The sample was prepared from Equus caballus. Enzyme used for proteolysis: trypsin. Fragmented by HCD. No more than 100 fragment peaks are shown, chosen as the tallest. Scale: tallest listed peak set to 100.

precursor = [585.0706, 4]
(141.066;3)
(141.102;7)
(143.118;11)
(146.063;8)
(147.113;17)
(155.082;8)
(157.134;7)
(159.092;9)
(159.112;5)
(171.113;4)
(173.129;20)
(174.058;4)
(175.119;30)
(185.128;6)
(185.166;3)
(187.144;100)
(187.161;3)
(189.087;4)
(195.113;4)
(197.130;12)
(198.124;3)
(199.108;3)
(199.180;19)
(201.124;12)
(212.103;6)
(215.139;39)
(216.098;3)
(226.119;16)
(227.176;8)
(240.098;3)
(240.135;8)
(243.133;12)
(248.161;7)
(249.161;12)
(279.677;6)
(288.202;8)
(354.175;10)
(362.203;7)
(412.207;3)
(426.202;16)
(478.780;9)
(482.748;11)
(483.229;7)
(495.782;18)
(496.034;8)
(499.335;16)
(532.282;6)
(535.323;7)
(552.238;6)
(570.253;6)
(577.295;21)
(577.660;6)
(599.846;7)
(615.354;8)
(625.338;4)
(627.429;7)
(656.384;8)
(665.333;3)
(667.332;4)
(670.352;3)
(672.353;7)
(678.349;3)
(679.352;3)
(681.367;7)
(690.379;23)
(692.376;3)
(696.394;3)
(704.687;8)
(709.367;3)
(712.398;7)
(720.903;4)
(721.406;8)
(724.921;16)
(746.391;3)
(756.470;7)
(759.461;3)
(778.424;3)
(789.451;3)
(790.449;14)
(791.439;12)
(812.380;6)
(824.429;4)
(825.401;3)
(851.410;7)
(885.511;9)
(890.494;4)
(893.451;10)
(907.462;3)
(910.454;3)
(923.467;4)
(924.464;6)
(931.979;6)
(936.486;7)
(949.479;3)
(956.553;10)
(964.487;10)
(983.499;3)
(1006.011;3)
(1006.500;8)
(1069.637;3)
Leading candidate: TLPQQESLELELAEEKPVKR
Certainty: secure, 99%
Modified residues: none
Mass error: -2.3 ppm
Bond coverage: 11 of 19
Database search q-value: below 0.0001
Taxon: Equus caballus
Neutral mass: 2336.253 Da
Interpreted peaks:
175.12,y(1)
499.34,y(4)
627.43,y(5)
756.47,y(6)
885.51,y(7)
956.55,y(8)
478.78,y(8)(2+)
1069.64,y(9)
535.32,y(9)(2+)
599.85,y(10)(2+)
656.38,y(11)(2+)
720.90,y(12)(2+)
215.14,b(2)
712.40,y(12)-NH3(2+)
197.13,b(2)-H2O
187.14,a(2)
354.18,internal PQQ
570.25,internal PQQES